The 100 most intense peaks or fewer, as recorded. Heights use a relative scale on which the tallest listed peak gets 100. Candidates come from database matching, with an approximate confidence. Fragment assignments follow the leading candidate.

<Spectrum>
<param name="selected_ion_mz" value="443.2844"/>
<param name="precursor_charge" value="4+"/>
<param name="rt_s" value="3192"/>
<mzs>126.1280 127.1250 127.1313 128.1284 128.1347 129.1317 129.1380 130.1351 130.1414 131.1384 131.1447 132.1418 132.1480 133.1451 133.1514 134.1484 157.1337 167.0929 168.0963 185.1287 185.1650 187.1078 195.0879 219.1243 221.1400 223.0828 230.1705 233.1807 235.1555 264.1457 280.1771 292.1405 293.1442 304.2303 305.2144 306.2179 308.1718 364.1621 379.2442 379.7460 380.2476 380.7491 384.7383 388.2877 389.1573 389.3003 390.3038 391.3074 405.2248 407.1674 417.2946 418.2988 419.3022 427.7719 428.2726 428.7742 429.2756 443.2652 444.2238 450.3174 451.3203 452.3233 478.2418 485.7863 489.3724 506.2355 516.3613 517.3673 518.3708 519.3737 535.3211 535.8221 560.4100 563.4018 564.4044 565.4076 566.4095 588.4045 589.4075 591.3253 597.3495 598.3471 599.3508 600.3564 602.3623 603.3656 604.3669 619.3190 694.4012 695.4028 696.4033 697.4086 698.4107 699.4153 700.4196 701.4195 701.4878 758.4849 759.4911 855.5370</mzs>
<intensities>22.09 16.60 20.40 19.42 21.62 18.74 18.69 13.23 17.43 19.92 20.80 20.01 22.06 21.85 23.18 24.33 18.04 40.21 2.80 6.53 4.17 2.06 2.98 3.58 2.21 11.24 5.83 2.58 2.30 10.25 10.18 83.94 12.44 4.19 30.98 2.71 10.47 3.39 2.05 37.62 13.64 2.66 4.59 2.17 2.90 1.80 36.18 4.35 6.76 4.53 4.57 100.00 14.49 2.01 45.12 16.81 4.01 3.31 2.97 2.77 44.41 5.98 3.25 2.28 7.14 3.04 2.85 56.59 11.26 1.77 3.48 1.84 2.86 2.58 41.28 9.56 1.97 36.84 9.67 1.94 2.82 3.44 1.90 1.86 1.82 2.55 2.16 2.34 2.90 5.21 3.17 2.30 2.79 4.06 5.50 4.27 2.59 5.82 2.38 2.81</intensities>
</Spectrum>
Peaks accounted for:
451.3203 → y(1)
564.4044 → y(2)
758.4849 → y(3)
379.7460 → y(3)^2
855.5370 → y(4)
428.2726 → y(4)^2
485.7863 → y(5)^2
535.3211 → y(6)^2
418.2988 → b(1)
517.3673 → b(2)
588.4045 → b(3)
701.4878 → b(4)
390.3038 → a(1)
489.3724 → a(2)
560.4100 → a(3)
157.1337 → internal-AI-CO
185.1287 → internal-AI
264.1457 → internal-PH[+57.0215]-CO
280.1771 → internal-H[+57.0215]I-CO
292.1405 → internal-PH[+57.0215]
308.1718 → internal-H[+57.0215]I
405.2248 → internal-PH[+57.0215]I
407.1674 → internal-DPH[+57.0215]
506.2355 → internal-VDPH[+57.0215]
305.2144 → cleaved tag
126.1280 → reporter ion
127.1250 → reporter ion
127.1313 → reporter ion
128.1284 → reporter ion
128.1347 → reporter ion
129.1317 → reporter ion
129.1380 → reporter ion
130.1351 → reporter ion
130.1414 → reporter ion
131.1384 → reporter ion
131.1447 → reporter ion
132.1418 → reporter ion
132.1480 → reporter ion
133.1451 → reporter ion
133.1514 → reporter ion
134.1484 → reporter ion
293.1442 → internal-PH[+57.0215]+i
306.2179 → cleaved tag+i
380.2476 → y(3)^2+i
380.7491 → y(3)^2+2i
391.3074 → a(1)+i
419.3022 → b(1)+i
428.7742 → y(4)^2+i
429.2756 → y(4)^2+2i
452.3233 → y(1)+i
518.3708 → b(2)+i
519.3737 → b(2)+2i
535.8221 → y(6)^2+i
565.4076 → y(2)+i
566.4095 → y(2)+2i
589.4075 → b(3)+i
759.4911 → y(3)+i
Candidate: [+304.2071]-LVAIVDPH[+57.0215]IK[+304.2071] [0.90]
Modified residues: a TMTpro tag on the N-terminus, carbamidomethylation on H8 and a TMTpro tag on K10; Calculated mass: 1769.1060 Da; Mass error: +1.4 ppm; Matched intensity: 86%; Backbone bonds with an ion: 9 of 9; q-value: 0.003; Protein: Neutral alpha-glucosidase AB (GANAB, Q14697); Protein positions: 463-472; Protein's organism: Homo sapiens; Measured neutral mass: 1769.108 Da

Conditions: Sample organism: Homo sapiens. Sample details: strain: HEK293; material: cells; fraction: 18. The proteins had been digested by trypsin. The fragmentation method was HCD, and the measurements were made on Q Exactive.